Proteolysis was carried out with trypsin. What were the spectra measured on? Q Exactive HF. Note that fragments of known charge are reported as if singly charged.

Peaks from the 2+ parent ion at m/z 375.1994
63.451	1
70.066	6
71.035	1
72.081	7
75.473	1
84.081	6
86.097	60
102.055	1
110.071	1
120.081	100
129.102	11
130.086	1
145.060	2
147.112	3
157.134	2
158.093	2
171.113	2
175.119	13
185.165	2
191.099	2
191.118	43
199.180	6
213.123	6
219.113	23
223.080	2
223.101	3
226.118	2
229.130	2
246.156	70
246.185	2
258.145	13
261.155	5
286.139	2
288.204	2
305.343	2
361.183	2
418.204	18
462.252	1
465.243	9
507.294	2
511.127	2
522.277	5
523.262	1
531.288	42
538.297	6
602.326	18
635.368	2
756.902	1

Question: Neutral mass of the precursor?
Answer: Evaluating 2 × (m/z − 1.00728) gives 748.384 Da.

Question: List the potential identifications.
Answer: {"FALGDAR": 0.99}

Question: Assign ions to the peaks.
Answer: 120.081 (Imm-F); 246.156 (y2); 86.097 (Imm-L/I); 191.118 (a2); 531.288 (y5); 219.113 (b2); 418.204 (y4); 602.326 (y6); 175.119 (y1); 361.183 (y3); 229.130 (y2-NH3); 158.093 (y1-NH3); 286.139 (int LGD); 171.113 (int LG)